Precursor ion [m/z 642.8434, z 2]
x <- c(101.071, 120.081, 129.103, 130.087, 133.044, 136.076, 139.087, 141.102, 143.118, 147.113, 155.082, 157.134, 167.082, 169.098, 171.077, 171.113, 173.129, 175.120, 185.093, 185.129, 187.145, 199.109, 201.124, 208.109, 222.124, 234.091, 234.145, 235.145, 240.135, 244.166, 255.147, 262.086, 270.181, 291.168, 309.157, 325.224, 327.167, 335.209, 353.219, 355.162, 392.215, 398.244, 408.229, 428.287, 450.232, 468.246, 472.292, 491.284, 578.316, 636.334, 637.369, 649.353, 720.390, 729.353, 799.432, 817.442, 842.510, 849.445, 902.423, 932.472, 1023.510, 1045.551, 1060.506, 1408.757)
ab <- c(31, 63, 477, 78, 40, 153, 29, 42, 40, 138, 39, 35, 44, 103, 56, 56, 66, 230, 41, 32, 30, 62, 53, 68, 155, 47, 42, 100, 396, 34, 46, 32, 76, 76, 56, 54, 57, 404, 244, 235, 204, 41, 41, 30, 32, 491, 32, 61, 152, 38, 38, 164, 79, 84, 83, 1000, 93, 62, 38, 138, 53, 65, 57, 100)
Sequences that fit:
- (pyro)-QKLDPAASVTGSK | very strong
Share of listed intensity explained: 71% | Bond coverage: 11 of 12 | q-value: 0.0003 | Taxon: Homo sapiens | Observed mass: 1283.672 Da
Interpreted peaks: immonium Q at 101.071 | y_1-18 at 129.103 | y_1-17 at 130.087 | internal-PA-28 at 141.102 | y_1 at 147.113 | internal-PA at 169.098 | internal-VT-28 at 173.129 | internal-VT at 201.124 | b_2-18 at 222.124 | y_2 at 234.145 | b_2 at 240.135 | y_3 at 291.168 | a_3 at 325.224 | internal-PAAS at 327.167 | b_3-18 at 335.209 | b_3 at 353.219 | internal-DPAA at 355.162 | y_4 at 392.215 | b_4-18 at 450.232 | b_4 at 468.246 | y_5 at 491.284 | y_6 at 578.316 | b_6 at 636.334 | y_7 at 649.353 | y_8 at 720.390 | y_9-18 at 799.432 | y_9 at 817.442 | y_10 at 932.472 | y_11 at 1045.551

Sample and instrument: Sample origin: Homo sapiens. Sample details: strain: HCT116 RAD21-mAID-mClover OsTIR1; material: chromatin-bound protein immunoprecipitate. Protein cleavage by trypsin. The instrument used was Q Exactive. The peak lists were processed by MaxQuant, which moves fragments of known charge to their 1+ m/z.